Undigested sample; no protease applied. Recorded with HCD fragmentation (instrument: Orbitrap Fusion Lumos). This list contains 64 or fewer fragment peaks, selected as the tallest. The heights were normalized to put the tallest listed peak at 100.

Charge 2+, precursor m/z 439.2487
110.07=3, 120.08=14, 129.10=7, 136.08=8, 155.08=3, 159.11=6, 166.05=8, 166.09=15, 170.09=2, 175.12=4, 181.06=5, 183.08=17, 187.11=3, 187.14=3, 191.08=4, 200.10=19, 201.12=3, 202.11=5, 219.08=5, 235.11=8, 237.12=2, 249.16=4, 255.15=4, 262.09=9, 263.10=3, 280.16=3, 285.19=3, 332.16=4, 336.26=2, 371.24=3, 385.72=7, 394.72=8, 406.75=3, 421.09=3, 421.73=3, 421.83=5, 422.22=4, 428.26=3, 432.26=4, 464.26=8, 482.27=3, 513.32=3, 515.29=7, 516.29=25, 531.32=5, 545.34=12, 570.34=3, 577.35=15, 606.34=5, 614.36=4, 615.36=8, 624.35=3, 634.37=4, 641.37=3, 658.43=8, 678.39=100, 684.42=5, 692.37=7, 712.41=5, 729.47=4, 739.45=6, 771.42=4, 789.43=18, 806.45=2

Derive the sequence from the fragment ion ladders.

Taking the precursor at m/z 439.2487 with its charge of 2+, we get a neutral mass of 876.483 Da.

y series, read from the C-terminus, starting from water plus a proton (19.018):
y1 166.09: +147.07 = F
y2 237.12: +71.03 = A
y4 464.26: +227.14 = a gap, perhaps A + R, or L/I + N, or Q + V
y5 577.35: +113.09 = L/I
y6 678.39: +101.04 = T
y7 806.45: +128.06 = Q
Going from the last y ion to the whole peptide (MH+): 71.04 = A

Reading the b ions from the N-terminus, with a proton (1.007) as the start:
b2 200.10: +199.09 = a gap, perhaps A + Q
b? 570.34: +370.24 = a stretch of undetermined residues
b? 641.37: +71.03 = A
b? 712.41: +71.04 = A
Mass difference, last b ion to MH+ minus H2O: 147.07 = F

Given the precursor mass, the b ion at 570.34 and the y ion at 464.26 break bonds that are 156.10 apart: R

The spectrum matches AQTLRAAF, whose calculated mass is 876.482 Da. Note that the steps do not separate L from I.

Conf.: secure
Assignments: [(120.08, "imm. F"), (166.09, "y1"), (183.08, "b2-NH3"), (200.10, "b2"), (237.12, "y2"), (371.24, "internal TLR"), (394.72, "y7-H2O²⁺"), (464.26, "y4"), (570.34, "b5"), (577.35, "y5"), (624.35, "b6-NH3"), (641.37, "b6"), (678.39, "y6"), (684.42, "a7"), (712.41, "b7"), (789.43, "y7-NH3"), (806.45, "y7")]